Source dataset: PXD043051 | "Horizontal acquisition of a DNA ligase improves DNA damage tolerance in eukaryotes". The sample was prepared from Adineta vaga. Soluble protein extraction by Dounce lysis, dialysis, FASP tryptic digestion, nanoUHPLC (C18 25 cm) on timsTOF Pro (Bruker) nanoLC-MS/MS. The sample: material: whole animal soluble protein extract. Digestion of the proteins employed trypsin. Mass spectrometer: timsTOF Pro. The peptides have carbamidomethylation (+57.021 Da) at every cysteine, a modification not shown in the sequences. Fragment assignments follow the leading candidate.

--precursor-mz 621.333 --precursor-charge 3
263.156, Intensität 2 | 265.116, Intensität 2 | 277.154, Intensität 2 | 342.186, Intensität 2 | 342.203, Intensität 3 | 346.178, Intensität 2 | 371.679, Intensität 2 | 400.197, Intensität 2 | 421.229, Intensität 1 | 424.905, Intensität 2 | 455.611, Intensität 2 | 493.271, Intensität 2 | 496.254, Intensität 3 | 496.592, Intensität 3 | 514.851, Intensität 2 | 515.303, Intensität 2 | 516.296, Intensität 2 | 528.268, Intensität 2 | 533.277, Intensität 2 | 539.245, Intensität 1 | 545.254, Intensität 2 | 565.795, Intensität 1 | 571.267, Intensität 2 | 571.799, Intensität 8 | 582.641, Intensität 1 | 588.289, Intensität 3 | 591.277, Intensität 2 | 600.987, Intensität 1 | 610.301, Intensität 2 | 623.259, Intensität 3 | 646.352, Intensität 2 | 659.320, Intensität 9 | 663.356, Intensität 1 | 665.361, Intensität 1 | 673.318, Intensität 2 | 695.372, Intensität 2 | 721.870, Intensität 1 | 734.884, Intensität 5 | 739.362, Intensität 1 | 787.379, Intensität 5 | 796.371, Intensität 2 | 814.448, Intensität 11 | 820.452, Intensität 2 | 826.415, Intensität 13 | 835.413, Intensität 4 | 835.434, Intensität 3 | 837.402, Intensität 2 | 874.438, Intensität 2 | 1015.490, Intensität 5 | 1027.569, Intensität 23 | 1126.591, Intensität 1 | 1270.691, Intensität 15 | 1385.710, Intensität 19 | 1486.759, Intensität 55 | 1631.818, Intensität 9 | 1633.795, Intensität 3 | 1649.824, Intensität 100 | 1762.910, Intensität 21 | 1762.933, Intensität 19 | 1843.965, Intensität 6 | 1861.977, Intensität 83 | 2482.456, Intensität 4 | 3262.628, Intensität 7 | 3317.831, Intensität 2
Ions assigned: 265.12 is internal-YT | 277.15 is internal-LY | 571.80 is y_11^2 | 646.35 is y_6 | 665.36 is b_12^2 | 734.88 is y_14-18^2 | 814.45 is y_8 | 835.41 is b_7 | 835.43 is b_16-18^2 | 874.44 is b_8-18 | 1027.57 is y_10 | 1270.69 is y_12 | 1385.71 is y_13 | 1486.76 is y_14 | 1631.82 is y_15-18 | 1649.82 is y_15 | 1762.91 is y_16 | 1861.98 is p
Suggested sequence: VLYTDKDGRPAIAETGR
Confidence: 0.99
Explained intensity: 72%; Neutral mass: 1860.977 Da